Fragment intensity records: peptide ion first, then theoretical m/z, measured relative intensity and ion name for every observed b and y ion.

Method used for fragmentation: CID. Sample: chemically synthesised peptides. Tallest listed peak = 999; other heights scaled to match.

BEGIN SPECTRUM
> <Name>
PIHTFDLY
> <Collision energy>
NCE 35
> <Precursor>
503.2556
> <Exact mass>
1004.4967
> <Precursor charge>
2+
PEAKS
ion 182.081: 450 y1
ion 211.144: 30 b2
ion 295.165: 150 y2
ion 348.203: 50 b3
ion 356.177: 240 b6^2
ion 410.192: 40 y3
ion 412.719: 470 b7^2
ion 449.251: 50 b4
ion 557.261: 30 y4
ion 596.319: 70 b5
ion 658.308: 20 y5
ion 711.346: 380 b6
ion 795.367: 20 y6
ion 824.430: 999 b7
END SPECTRUM

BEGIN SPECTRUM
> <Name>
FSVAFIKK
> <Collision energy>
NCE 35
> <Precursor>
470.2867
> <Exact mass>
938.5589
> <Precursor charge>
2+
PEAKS
ion 147.113: 120 y1
ion 235.108: 350 b2
ion 275.208: 100 y2
ion 334.176: 70 b3
ion 353.237: 250 y6^2
ion 388.292: 150 y3
ion 396.753: 320 y7^2
ion 405.213: 90 b4
ion 535.360: 440 y4
ion 552.282: 50 b5
ion 606.397: 959 y5
ion 665.366: 90 b6
ion 705.466: 999 y6
ion 792.498: 350 y7
ion 793.461: 170 b7
END SPECTRUM

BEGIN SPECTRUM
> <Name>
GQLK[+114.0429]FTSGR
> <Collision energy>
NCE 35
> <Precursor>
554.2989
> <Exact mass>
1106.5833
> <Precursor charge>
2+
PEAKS
ion 175.119: 40 y1
ion 186.087: 210 b2
ion 232.140: 110 y2
ion 271.158: 50 b4^2
ion 284.148: 20 y5^2
ion 299.171: 160 b3
ion 319.172: 270 y3
ion 344.692: 10 b5^2
ion 405.217: 100 y6^2
ion 420.220: 450 y4
ion 461.759: 929 y7^2
ion 467.243: 30 b8^2
ion 525.788: 260 y8^2
ion 541.309: 420 b4
ion 567.289: 999 y5
ion 688.378: 270 b5
ion 789.425: 170 b6
ion 809.426: 569 y6
ion 876.457: 90 b7
ion 922.510: 330 y7
ion 933.479: 50 b8
END SPECTRUM